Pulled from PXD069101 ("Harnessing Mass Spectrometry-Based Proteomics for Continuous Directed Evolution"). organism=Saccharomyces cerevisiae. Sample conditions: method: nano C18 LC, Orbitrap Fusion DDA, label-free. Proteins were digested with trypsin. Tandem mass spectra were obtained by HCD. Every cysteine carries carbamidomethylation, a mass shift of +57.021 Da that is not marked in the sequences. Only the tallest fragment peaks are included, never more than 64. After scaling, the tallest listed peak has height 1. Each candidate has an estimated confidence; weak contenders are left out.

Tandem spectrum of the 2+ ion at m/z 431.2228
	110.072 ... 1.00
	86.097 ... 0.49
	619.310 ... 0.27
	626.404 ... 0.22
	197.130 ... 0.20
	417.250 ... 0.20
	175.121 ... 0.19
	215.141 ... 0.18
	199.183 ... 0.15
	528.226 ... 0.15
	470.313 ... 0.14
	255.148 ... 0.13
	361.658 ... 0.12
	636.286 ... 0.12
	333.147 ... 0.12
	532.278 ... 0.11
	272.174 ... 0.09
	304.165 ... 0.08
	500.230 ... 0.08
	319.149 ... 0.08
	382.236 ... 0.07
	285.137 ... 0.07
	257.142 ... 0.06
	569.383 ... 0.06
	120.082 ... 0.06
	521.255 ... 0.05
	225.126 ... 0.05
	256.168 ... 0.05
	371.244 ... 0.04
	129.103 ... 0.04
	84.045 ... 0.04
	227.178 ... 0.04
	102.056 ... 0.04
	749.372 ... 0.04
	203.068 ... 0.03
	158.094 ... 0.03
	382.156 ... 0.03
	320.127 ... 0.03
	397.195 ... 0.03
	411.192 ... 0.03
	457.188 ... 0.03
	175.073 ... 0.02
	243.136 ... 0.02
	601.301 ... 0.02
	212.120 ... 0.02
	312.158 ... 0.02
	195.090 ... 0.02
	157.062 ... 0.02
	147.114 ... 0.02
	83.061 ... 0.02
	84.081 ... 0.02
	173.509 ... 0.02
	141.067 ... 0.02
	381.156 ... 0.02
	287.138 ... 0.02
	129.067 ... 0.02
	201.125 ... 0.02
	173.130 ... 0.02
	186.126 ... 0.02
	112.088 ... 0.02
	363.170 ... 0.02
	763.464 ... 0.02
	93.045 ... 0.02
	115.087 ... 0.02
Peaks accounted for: 86.10 (imm. L/I) | 619.31 (y5) | 417.25 (y3) | 175.12 (y1) | 215.14 (a2) | 532.28 (y4) | 304.17 (y2) | 225.13 (b2-H2O) | 84.05 (imm. E-H2O) | 102.06 (a1) | 158.09 (y1-NH3) | 243.14 (b2) | 601.30 (y5-H2O) | 312.16 (b3-H2O) | 287.14 (y2-NH3) | 112.09 (imm. R-NH3)
Ranking:
1) ELSDLER (confidence 0.99)
Elemental formula: C35H60N10O15
Calculated monoisotopic mass: 860.4240 Da
Intensity explained: 33%
Source protein: Ubiquitin-conjugating enzyme E2 4 (UBC4, P15731)
Residues: 10-16
Organism: Saccharomyces cerevisiae
Precursor neutral mass: 860.431 Da
Residues the ladder does not order: E1-L2